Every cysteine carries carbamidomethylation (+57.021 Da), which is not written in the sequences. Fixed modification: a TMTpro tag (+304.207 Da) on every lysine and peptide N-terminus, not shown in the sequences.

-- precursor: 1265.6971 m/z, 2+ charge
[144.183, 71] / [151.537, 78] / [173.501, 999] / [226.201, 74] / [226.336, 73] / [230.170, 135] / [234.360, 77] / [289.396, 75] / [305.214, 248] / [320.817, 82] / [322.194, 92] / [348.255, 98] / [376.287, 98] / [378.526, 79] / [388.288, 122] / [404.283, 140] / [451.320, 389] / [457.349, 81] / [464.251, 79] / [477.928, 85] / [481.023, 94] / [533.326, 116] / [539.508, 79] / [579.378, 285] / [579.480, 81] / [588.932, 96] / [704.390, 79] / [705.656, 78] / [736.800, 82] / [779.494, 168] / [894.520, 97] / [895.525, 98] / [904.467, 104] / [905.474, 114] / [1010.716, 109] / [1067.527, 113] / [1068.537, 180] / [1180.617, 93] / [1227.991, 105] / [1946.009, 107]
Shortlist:
  VENGAEYILETIDSLQK, confident
Modifications: only the fixed ones; Precursor error: -1.1 ppm; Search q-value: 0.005; Observed mass: 2529.380 Da; Order not shown by the fragments: N3-G4, A5-E6, L9-I12, S14-L15
Assigned peaks: 305.214 intact tag, 376.287 a1+, 404.283 b1+, 451.320 y1+, 533.326 b2+, 579.378 y2+, 704.390 b4+, 779.494 y4+, 894.520 y5+, 895.525 y5+ M+1, 904.467 b6+, 905.474 b6+ M+1, 1067.527 b7+, 1180.617 b8+

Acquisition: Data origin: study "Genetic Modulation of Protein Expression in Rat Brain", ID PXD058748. The sample analysed here came from Rattus norvegicus. Sample details: material: whole brain. Enzyme: trypsin. The peptide ions were fragmented by HCD; the mass spectrometer was Orbitrap Fusion.